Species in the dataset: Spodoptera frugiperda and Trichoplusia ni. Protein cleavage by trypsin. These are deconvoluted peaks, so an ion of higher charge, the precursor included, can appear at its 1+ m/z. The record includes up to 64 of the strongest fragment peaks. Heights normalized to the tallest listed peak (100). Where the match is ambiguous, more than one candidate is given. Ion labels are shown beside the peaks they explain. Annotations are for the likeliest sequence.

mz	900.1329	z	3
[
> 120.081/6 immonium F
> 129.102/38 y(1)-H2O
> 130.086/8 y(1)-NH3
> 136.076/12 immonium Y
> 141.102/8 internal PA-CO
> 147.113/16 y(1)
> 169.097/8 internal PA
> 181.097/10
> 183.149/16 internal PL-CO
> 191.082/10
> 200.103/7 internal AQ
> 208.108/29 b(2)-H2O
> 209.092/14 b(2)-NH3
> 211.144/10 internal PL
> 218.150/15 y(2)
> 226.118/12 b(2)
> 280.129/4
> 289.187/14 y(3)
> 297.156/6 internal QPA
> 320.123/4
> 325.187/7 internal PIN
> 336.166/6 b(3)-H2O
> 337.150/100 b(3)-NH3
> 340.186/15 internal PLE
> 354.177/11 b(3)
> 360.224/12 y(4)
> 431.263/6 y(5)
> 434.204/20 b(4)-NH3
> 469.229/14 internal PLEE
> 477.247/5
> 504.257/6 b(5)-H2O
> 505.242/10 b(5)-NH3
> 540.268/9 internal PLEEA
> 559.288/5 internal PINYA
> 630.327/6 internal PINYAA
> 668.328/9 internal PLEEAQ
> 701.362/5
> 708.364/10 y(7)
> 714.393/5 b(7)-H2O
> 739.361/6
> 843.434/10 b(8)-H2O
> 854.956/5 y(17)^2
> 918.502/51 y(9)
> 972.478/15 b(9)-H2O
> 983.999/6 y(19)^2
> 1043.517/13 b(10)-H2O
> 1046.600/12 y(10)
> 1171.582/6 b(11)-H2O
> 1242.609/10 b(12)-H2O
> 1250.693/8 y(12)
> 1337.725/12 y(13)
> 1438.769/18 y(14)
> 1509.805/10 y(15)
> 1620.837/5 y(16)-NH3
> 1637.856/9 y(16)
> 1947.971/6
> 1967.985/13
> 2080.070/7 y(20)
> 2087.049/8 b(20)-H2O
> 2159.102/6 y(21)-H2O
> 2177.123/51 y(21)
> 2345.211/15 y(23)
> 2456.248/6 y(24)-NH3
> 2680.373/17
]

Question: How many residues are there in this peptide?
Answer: 26 amino acid residues.

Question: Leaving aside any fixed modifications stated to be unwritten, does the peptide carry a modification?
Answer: No reportable modification.

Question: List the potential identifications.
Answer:
1) QPQPAPLEEAQATSGFKPINYAAAAK	99%